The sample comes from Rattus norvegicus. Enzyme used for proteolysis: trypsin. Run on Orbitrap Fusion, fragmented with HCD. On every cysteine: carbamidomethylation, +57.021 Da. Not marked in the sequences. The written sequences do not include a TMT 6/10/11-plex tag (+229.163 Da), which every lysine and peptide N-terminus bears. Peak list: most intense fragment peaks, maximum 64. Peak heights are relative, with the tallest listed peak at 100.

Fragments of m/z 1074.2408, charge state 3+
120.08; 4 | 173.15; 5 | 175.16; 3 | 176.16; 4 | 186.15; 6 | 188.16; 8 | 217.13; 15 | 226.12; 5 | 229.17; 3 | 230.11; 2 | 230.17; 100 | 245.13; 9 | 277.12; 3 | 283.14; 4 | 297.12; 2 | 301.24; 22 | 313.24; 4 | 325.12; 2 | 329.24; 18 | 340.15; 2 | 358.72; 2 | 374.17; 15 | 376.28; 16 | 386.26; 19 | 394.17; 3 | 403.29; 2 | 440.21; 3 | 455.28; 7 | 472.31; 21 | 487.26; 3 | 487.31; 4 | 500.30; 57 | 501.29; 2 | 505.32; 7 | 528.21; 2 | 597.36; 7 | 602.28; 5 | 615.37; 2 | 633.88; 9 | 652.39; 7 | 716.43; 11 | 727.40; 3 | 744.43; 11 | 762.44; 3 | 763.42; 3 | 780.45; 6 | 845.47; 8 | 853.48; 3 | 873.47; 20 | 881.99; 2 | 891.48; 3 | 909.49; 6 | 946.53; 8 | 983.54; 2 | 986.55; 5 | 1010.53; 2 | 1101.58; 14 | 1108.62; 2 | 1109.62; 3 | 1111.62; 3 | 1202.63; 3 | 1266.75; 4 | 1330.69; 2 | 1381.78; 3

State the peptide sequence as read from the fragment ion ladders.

The precursor, m/z 1074.2408 with charge state 3+, has neutral mass 3219.701 Da.

y-ion ladder, read starting at the C-terminus, from H2O plus a proton (19.018):
y1 376.28: +357.26 = K(+229.16)
y2 505.32: +129.04 = E
y3 652.39: +147.07 = F
y4 780.45: +128.06 = Q
y5 909.49: +129.04 = E
y6 1266.75: +357.26 = K(+229.16)
y7 1381.78: +115.03 = D
Gap between the last y ion and the whole peptide (MH+): 1838.93 = an open gap

b-ion series, N-terminus onward, starting at 1.007 (a proton):
b1 329.24: +328.23 = V with the terminal +229.16
b2 386.26: +57.02 = G
b3 500.30: +114.04 = N
b4 597.36: +97.06 = P
b5 744.43: +147.07 = F
b6 873.47: +129.04 = E
b7 986.55: +113.08 = L/I
b8 1101.58: +115.03 = D
b9 1202.63: +101.05 = T
b10 1330.69: +128.06 = Q

Joining the ladders at b 1330.69 and y 1381.78: 509.25 = an open gap

Reading, N- to C-terminus: VGNPFELDTQ(509.25 Da)DKEQFEK (unresolved stretches are given as masses). Read L as L or I.

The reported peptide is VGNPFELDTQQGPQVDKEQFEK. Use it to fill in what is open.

- QGPQV: calculated 509.260, observed 509.25
Calculated mass 3219.702 Da; observed 3219.701 Da.

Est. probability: 99%
Peak annotations:
- 120.08: immonium F
- 217.13: int. PF-CO
- 226.12: int. PQ
- 230.11: int. TQ
- 230.17: tag ion
- 245.13: int. PF
- 277.12: int. FE
- 283.14: int. QGP
- 301.24: a1
- 329.24: b1
- 374.17: int. PFE
- 376.28: y1
- 386.26: b2
- 440.21: int. PQVD
- 472.31: a3
- 487.26: int. PFEL
- 487.31: y2-H2O
- 500.30: b3
- 505.32: y2
- 597.36: b4
- 602.28: int. PFELD
- 615.37: int. KEQ
- 633.88: y6 2+
- 652.39: y3
- 716.43: a5
- 727.40: b5-NH3
- 744.43: b5
- 762.44: y4-H2O
- 763.42: y4-NH3
- 780.45: y4
- 845.47: a6
- 853.48: y10 2+
- 873.47: b6
- 881.99: y11 2+
- 891.48: y5-H2O
- 909.49: y5
- 986.55: b7
- 1101.58: b8
- 1202.63: b9
- 1266.75: y6
- 1330.69: b10
- 1381.78: y7